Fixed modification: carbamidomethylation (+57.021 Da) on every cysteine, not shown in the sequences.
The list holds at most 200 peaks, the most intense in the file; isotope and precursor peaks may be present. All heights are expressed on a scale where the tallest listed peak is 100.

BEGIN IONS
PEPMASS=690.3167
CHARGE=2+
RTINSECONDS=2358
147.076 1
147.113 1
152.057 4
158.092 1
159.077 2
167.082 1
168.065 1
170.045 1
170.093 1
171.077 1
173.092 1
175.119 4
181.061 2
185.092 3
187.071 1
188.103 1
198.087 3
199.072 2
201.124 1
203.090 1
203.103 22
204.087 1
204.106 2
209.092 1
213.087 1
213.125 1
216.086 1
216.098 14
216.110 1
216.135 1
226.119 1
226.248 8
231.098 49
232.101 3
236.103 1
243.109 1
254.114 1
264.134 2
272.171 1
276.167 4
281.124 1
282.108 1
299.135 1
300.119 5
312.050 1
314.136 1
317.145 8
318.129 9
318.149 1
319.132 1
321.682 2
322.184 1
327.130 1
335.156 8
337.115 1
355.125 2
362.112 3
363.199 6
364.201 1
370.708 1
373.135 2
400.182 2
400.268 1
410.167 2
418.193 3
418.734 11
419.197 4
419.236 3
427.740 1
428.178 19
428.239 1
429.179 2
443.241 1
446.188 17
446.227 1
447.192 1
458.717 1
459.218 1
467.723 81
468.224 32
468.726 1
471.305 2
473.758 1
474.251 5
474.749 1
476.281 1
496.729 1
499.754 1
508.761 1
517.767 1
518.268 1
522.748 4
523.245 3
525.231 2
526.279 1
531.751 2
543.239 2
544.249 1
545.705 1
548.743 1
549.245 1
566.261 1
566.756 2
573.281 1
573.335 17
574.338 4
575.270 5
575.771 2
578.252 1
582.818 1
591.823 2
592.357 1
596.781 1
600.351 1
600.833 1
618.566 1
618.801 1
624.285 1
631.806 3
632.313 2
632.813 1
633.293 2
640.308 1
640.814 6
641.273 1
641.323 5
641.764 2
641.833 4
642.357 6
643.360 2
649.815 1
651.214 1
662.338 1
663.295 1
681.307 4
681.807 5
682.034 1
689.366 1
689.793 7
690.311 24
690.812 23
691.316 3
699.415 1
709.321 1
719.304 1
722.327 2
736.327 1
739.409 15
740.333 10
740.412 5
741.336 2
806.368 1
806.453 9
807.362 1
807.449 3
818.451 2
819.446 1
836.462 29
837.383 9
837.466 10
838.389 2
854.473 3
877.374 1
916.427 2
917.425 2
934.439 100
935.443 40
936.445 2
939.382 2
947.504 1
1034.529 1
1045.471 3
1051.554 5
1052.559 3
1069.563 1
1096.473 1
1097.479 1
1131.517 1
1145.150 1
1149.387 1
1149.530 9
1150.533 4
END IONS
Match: TESQPPS[Phospho]PLSTR
Confidence in the match: confident, 99%
Modifications: phosphorylation on S7 | Calculated mass: 1378.6130 Da | Mass error: +4.3 ppm | Bonds covered: 10 of 11 | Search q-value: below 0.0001 | Measured neutral mass: 1378.619 Da
Annotated peaks: 175.12: y1+, 276.17: y2+, 363.20: y3+, 476.28: y4+, 573.34: y5+, 740.33: y6+, 837.38: y7+, 419.20: y7++, 934.44: y8+, 467.72: y8++, 531.75: y9++, 1149.53: y10+, 575.27: y10++, 231.10: b2+, 318.13: b3+, 446.19: b4+, 543.24: b5+, 158.09: y1-NH3+, 642.36: y6-H3PO4+, 722.33: y6-H2O+, 321.68: y6-H3PO4++, 739.41: y7-H3PO4+, 836.46: y8-H3PO4+, 916.43: y8-H2O+, 418.73: y8-H3PO4++, 458.72: y8-H2O++, 1045.47: y9-NH3+, 522.75: y9-H2O++, 1051.55: y10-H3PO4+, 1131.52: y10-H2O+, 526.28: y10-H3PO4++, 566.26: y10-H2O++, 566.76: y10-NH3++, 213.09: b2-H2O+, 300.12: b3-H2O+, 428.18: b4-H2O+, 525.23: b5-H2O+, 709.32: b7-H3PO4+, 806.37: b8-H3PO4+, 203.10: a2+, 418.19: a4+, 681.31: prec-H2O++, 681.81: prec-NH3++, 690.31: prec++, 188.10: SQ-CO internal, 198.09: SQ-H2O internal, 201.12: LS internal, 216.10: SQ internal, 226.12: QP internal, 362.11: PPS[Phospho] internal, 204.11: a2+ iso1, 232.10: b2+ iso1, 319.13: b3+ iso1, 322.18: y6-H3PO4++ iso1, 364.20: y3+ iso1, 419.24: y8-H3PO4++ iso1, 429.18: b4-H2O+ iso1, 447.19: b4+ iso1, 459.22: y8-H2O++ iso1, 468.22: y8++ iso1, 468.73: y8++ iso2, 523.25: y9-H2O++ iso1, 574.34: y5+ iso1, 575.77: y10++ iso1, 643.36: y6-H3PO4+ iso1, 690.81: prec++ iso1, 691.32: prec++ iso2, 740.41: y7-H3PO4+ iso1, 741.34: y6+ iso1, 837.47: y8-H3PO4+ iso1, 838.39: y7+ iso1, 917.43: y8-H2O+ iso1, 935.44: y8+ iso1, 936.45: y8+ iso2, 1052.56: y10-H3PO4+ iso1, 1150.53: y10+ iso1

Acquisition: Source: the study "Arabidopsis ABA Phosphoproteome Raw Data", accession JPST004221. Taxonomy: Arabidopsis thaliana. Sample conditions: strain: Col-0; genotype: wild type; material: root; treatment: abscisic acid (ABA); dose: 50 µM; time: 0 min; extract: phosphopeptide enrichment (HAMMOC). Digested with trypsin. Run on Q Exactive, fragmented with HCD.